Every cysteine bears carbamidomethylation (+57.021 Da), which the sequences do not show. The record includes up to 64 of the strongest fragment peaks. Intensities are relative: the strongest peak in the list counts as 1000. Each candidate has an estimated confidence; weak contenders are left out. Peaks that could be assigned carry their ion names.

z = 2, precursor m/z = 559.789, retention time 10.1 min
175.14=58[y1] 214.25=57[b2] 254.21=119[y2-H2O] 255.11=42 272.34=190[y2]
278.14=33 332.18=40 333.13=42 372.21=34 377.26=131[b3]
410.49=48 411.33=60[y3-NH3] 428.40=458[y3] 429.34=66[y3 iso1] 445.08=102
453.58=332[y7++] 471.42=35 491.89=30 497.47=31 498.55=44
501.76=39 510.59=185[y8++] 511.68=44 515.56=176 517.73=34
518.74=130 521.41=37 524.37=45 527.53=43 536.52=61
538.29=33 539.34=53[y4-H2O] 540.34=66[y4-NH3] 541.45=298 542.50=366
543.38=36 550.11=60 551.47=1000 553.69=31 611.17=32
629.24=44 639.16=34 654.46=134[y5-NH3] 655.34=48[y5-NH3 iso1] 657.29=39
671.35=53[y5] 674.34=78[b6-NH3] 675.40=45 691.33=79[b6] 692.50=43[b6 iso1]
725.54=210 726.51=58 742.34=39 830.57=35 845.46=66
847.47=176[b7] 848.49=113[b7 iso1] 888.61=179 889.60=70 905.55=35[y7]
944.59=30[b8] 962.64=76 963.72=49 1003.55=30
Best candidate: VNYANERPR
Conf.: 0.99
PTMs: none
Stretches of unproven order: N5-E6

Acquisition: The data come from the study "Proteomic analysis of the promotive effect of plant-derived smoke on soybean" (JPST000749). Sample conditions: organism: Glycine max (soybean). The enzyme used for digestion was trypsin. Run on LTQ Orbitrap. Fragments were measured at unit resolution, so match them within 0.5 m/z.